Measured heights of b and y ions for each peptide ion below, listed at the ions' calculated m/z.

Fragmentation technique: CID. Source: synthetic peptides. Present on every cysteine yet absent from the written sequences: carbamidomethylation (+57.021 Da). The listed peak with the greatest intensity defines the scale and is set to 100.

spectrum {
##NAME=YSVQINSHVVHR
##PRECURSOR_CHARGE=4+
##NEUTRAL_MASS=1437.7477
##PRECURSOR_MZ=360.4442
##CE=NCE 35
| m/z (Th) | int | Annotation |
| :-: | :-: | :-: |
| 156.593 | 0.2 | y2++ |
| 175.119 | 1.9 | y1 |
| 206.127 | 0.4 | y3++ |
| 216.463 | 0.4 | y5+++ |
| 245.473 | 1.0 | y6+++ |
| 251.103 | 11.0 | b2 |
| 255.661 | 1.1 | y4++ |
| 283.488 | 5.8 | y7+++ |
| 312.178 | 2.1 | y2 |
| 324.190 | 7.5 | y5++ |
| 350.171 | 2.0 | b3 |
| 363.869 | 2.1 | y9+++ |
| 367.706 | 20.0 | y6++ |
| 411.246 | 4.3 | y3 |
| 422.219 | 0.7 | b11+++ |
| 424.728 | 100.0 | y7++ |
| 425.902 | 26.3 | y11+++ |
| 465.227 | 0.5 | b8++ |
| 478.230 | 28.2 | b4 |
| 481.270 | 46.5 | y8++ |
| 510.315 | 4.0 | y4 |
| 514.762 | 0.3 | b9++ |
| 545.299 | 24.3 | y9++ |
| 564.296 | 0.2 | b10++ |
| 591.314 | 1.6 | b5 |
| 647.374 | 0.3 | y5 |
| 705.357 | 0.2 | b6 |
| 734.406 | 0.1 | y6 |
| 792.389 | 0.1 | b7 |
| 848.449 | 0.1 | y7 |
| 1028.516 | 0.1 | b9 |
}

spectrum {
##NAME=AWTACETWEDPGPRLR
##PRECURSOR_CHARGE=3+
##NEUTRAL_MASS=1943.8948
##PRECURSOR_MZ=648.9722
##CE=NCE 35
| m/z (Th) | int | Annotation |
| :-: | :-: | :-: |
| 258.124 | 8.2 | b2 |
| 271.182 | 0.4 | y4++ |
| 288.203 | 0.3 | y2 |
| 299.693 | 0.3 | y5++ |
| 348.219 | 58.0 | y6++ |
| 359.171 | 1.9 | b3 |
| 405.733 | 2.5 | y7++ |
| 430.208 | 0.9 | b4 |
| 444.304 | 0.7 | y3 |
| 470.254 | 2.4 | y8++ |
| 541.357 | 1.2 | y4 |
| 563.294 | 7.9 | y9++ |
| 590.239 | 2.9 | b5 |
| 598.378 | 1.6 | y5 |
| 613.817 | 5.6 | y10++ |
| 678.339 | 5.9 | y11++ |
| 695.431 | 6.3 | y6 |
| 719.282 | 1.1 | b6 |
| 758.354 | 18.1 | y12++ |
| 793.873 | 21.9 | y13++ |
| 810.458 | 0.5 | y7 |
| 820.329 | 0.9 | b7 |
| 844.396 | 100.0 | y14++ |
| 885.899 | 3.2 | b15++ |
| 937.436 | 1.4 | y15++ |
| 939.501 | 0.1 | y8 |
| 1006.409 | 0.4 | b8 |
| 1125.580 | 0.2 | y9 |
| 1135.451 | 0.4 | b9 |
| 1226.628 | 0.1 | y10 |
| 1250.478 | 3.7 | b10 |
}

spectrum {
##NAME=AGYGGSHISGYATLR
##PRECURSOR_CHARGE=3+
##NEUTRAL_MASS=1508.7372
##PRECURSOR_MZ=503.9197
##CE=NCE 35
| m/z (Th) | int | Annotation |
| :-: | :-: | :-: |
| 175.119 | 1.9 | y1 |
| 195.129 | 0.6 | y3++ |
| 230.648 | 1.1 | y4++ |
| 288.203 | 1.7 | y2 |
| 292.129 | 8.2 | b3 |
| 312.179 | 1.9 | y5++ |
| 315.635 | 0.8 | b7++ |
| 340.690 | 1.8 | y6++ |
| 349.151 | 5.4 | b4 |
| 372.177 | 2.9 | b8++ |
| 384.206 | 1.3 | y7++ |
| 389.251 | 8.5 | y3 |
| 406.172 | 2.8 | b5 |
| 415.693 | 7.0 | b9++ |
| 444.204 | 2.0 | b10++ |
| 460.288 | 11.4 | y4 |
| 493.204 | 0.9 | b6 |
| 509.277 | 1.0 | y9++ |
| 525.736 | 6.2 | b11++ |
| 552.793 | 7.4 | y10++ |
| 561.254 | 7.0 | b12++ |
| 581.304 | 26.2 | y11++ |
| 609.815 | 100.0 | y12++ |
| 611.778 | 2.2 | b13++ |
| 623.351 | 3.7 | y5 |
| 630.263 | 2.5 | b7 |
| 668.320 | 1.7 | b14++ |
| 680.373 | 5.3 | y6 |
| 691.347 | 56.3 | y13++ |
| 719.857 | 32.0 | y14++ |
| 743.347 | 1.2 | b8 |
| 767.405 | 6.0 | y7 |
| 830.379 | 1.8 | b9 |
| 887.401 | 1.6 | b10 |
| 1050.464 | 0.6 | b11 |
| 1121.501 | 0.3 | b12 |
}

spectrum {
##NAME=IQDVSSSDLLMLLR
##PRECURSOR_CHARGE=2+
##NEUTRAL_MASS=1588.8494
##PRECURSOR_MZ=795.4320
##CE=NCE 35
| m/z (Th) | int | Annotation |
| :-: | :-: | :-: |
| 242.150 | 7.8 | b2 |
| 288.203 | 9.6 | y2 |
| 357.177 | 20.7 | b3 |
| 401.287 | 20.0 | y3 |
| 437.265 | 0.4 | y7++ |
| 456.245 | 19.7 | b4 |
| 524.297 | 0.8 | y9++ |
| 532.328 | 40.4 | y4 |
| 543.277 | 6.6 | b5 |
| 617.347 | 1.2 | y11++ |
| 630.309 | 4.9 | b6 |
| 645.412 | 16.9 | y5 |
| 674.861 | 1.3 | y12++ |
| 717.341 | 3.0 | b7 |
| 738.890 | 14.7 | y13++ |
| 758.496 | 12.8 | y6 |
| 832.368 | 4.5 | b8 |
| 873.523 | 16.0 | y7 |
| 945.452 | 10.7 | b9 |
| 960.555 | 24.7 | y8 |
| 1047.587 | 43.9 | y9 |
| 1058.536 | 19.6 | b10 |
| 1134.619 | 100.0 | y10 |
| 1189.577 | 15.8 | b11 |
| 1233.687 | 15.8 | y11 |
| 1302.661 | 12.7 | b12 |
| 1348.714 | 72.6 | y12 |
| 1415.745 | 11.3 | b13 |
| 1476.773 | 0.6 | y13 |
}

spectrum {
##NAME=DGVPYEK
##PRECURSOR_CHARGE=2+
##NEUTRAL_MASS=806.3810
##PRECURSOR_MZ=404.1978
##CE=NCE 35
| m/z (Th) | int | Annotation |
| :-: | :-: | :-: |
| 147.113 | 6.1 | y1 |
| 173.056 | 3.0 | b2 |
| 268.639 | 15.9 | y4++ |
| 272.124 | 23.6 | b3 |
| 276.155 | 1.0 | y2 |
| 318.174 | 3.0 | y5++ |
| 346.684 | 3.9 | y6++ |
| 369.177 | 1.6 | b4 |
| 439.219 | 2.2 | y3 |
| 532.240 | 2.1 | b5 |
| 536.271 | 100.0 | y4 |
| 635.340 | 5.3 | y5 |
| 661.283 | 4.9 | b6 |
| 692.361 | 1.5 | y6 |
}

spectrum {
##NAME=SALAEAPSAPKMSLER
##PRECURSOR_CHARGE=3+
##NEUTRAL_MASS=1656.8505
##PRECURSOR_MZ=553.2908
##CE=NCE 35
| m/z (Th) | int | Annotation |
| :-: | :-: | :-: |
| 159.076 | 1.1 | b2 |
| 175.119 | 0.9 | y1 |
| 209.126 | 0.2 | y3++ |
| 272.160 | 11.1 | b3 |
| 304.162 | 0.4 | y2 |
| 318.163 | 0.3 | y5++ |
| 343.198 | 9.2 | b4 |
| 382.210 | 0.7 | y6++ |
| 417.246 | 1.3 | y3 |
| 430.737 | 2.1 | y7++ |
| 466.255 | 2.1 | y8++ |
| 472.240 | 6.8 | b5 |
| 504.278 | 3.7 | y4 |
| 512.277 | 1.3 | b11++ |
| 543.277 | 9.3 | b6 |
| 558.298 | 4.7 | y10++ |
| 577.797 | 0.5 | b12++ |
| 593.816 | 33.0 | y11++ |
| 621.313 | 1.2 | b13++ |
| 635.318 | 1.6 | y5 |
| 658.337 | 46.3 | y12++ |
| 677.855 | 1.1 | b14++ |
| 693.856 | 100.0 | y13++ |
| 742.377 | 1.7 | b15++ |
| 750.398 | 54.3 | y14++ |
| 785.917 | 0.8 | y15++ |
| 798.399 | 0.8 | b9 |
| 860.466 | 2.4 | y7 |
| 895.452 | 0.4 | b10 |
| 931.503 | 1.3 | y8 |
| 1018.535 | 0.2 | y9 |
| 1023.547 | 0.1 | b11 |
| 1115.588 | 0.1 | y10 |
| 1154.587 | 0.1 | b12 |
| 1186.625 | 0.1 | y11 |
}

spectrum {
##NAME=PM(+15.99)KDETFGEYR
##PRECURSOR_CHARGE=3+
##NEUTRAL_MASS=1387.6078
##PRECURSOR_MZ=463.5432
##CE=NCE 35
| m/z (Th) | int | Annotation |
| :-: | :-: | :-: |
| 175.119 | 2.8 | y1 |
| 187.099 | 0.9 | b3++ |
| 234.116 | 0.3 | y3++ |
| 244.612 | 2.3 | b4++ |
| 245.095 | 4.8 | b2 |
| 309.134 | 3.5 | b5++ |
| 336.161 | 22.7 | y5++ |
| 338.182 | 48.0 | y2 |
| 359.657 | 13.8 | b6++ |
| 373.190 | 3.7 | b3 |
| 386.685 | 3.4 | y6++ |
| 433.192 | 26.7 | b7++ |
| 467.225 | 5.5 | y3 |
| 488.217 | 4.4 | b4 |
| 524.246 | 100.0 | y4 |
| 526.224 | 23.9 | b9++ |
| 572.767 | 9.5 | y9++ |
| 607.755 | 2.2 | b10++ |
| 617.260 | 9.8 | b5 |
| 646.285 | 16.1 | y10++ |
| 671.315 | 35.9 | y5 |
| 718.308 | 7.0 | b6 |
| 772.362 | 4.2 | y6 |
| 865.376 | 0.9 | b7 |
| 901.405 | 0.8 | y7 |
| 922.398 | 0.1 | b8 |
| 1016.432 | 0.4 | y8 |
}

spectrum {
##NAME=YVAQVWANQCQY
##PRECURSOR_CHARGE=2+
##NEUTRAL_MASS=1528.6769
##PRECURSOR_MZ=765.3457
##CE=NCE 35
| m/z (Th) | int | Annotation |
| :-: | :-: | :-: |
| 263.139 | 7.6 | b2 |
| 310.140 | 4.5 | y2 |
| 334.176 | 7.8 | b3 |
| 462.235 | 14.7 | b4 |
| 470.170 | 15.2 | y3 |
| 561.303 | 70.9 | b5 |
| 598.229 | 11.2 | y4 |
| 712.272 | 47.0 | y5 |
| 747.382 | 89.9 | b6 |
| 783.309 | 60.1 | y6 |
| 818.420 | 43.8 | b7 |
| 932.462 | 9.7 | b8 |
| 969.388 | 100.0 | y7 |
| 1060.521 | 17.1 | b9 |
| 1068.457 | 18.3 | y8 |
| 1196.515 | 11.5 | y9 |
| 1220.552 | 9.4 | b10 |
| 1267.552 | 0.7 | y10 |
| 1348.610 | 2.2 | b11 |
}

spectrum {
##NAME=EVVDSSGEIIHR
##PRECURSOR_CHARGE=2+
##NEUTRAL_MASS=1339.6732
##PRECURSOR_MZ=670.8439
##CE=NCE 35
| m/z (Th) | int | Annotation |
| :-: | :-: | :-: |
| 229.118 | 9.8 | b2 |
| 312.178 | 28.4 | y2 |
| 328.187 | 4.2 | b3 |
| 362.709 | 1.8 | y6++ |
| 406.225 | 2.8 | y7++ |
| 425.262 | 44.7 | y3 |
| 443.214 | 10.3 | b4 |
| 449.741 | 35.0 | y8++ |
| 507.254 | 28.1 | y9++ |
| 530.246 | 5.6 | b5 |
| 538.346 | 31.2 | y4 |
| 556.788 | 100.0 | y10++ |
| 606.323 | 19.7 | y11++ |
| 617.278 | 6.4 | b6 |
| 667.389 | 0.3 | y5 |
| 674.299 | 0.5 | b7 |
| 724.410 | 40.6 | y6 |
| 803.342 | 5.3 | b8 |
| 811.442 | 37.0 | y7 |
| 898.474 | 46.4 | y8 |
| 916.426 | 9.5 | b9 |
| 1013.501 | 47.6 | y9 |
| 1029.510 | 8.0 | b10 |
| 1112.569 | 22.1 | y10 |
| 1166.569 | 16.4 | b11 |
}